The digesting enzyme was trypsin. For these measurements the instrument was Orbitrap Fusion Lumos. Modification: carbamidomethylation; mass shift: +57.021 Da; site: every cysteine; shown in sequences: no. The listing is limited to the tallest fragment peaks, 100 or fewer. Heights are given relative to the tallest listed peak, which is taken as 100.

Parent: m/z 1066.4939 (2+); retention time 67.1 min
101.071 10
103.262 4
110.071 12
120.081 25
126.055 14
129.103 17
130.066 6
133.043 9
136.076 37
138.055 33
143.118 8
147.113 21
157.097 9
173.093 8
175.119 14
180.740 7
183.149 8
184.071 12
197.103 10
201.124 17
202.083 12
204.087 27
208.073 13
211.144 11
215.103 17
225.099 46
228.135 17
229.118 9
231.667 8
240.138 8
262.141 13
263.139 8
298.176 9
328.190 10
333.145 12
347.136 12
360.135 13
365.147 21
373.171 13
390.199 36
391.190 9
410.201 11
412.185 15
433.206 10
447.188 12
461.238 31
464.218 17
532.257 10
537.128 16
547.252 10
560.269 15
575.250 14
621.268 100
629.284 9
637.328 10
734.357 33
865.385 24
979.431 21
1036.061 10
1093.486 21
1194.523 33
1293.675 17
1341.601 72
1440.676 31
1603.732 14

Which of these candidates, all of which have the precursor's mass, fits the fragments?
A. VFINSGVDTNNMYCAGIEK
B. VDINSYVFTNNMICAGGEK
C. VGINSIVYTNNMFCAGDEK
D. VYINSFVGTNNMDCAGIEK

The answer is B, VDINSYVFTNNMICAGGEK. Matched b and y ion counts: 1 for A, 15 for B, 3 for C and 2 for D.

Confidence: 0.99
Labelled peaks: 147.11 (y1); 390.20 (y4); 461.24 (y5); 621.27 (y6); 734.36 (y7); 865.39 (y8); 979.43 (y9); 1093.49 (y10); 547.25 (y10(2+)); 1194.52 (y11); 1341.60 (y12); 1440.68 (y13); 1603.73 (y14); 215.10 (b2); 328.19 (b3); 129.10 (y1-H2O); 373.17 (y4-NH3); 184.07 (int(NS-H2O)); 201.12 (int(DI-CO)); 202.08 (int(NS)); 228.14 (int(IN)); 229.12 (int(DI)); 263.14 (int(YV)); 347.14 (int(NSY-H2O)); 360.14 (int(NNM)); 365.15 (int(NSY)); 464.22 (int(NSYV)); 120.08 (Imm-F); 133.04 (Imm-C(cam)); 136.08 (Imm-Y)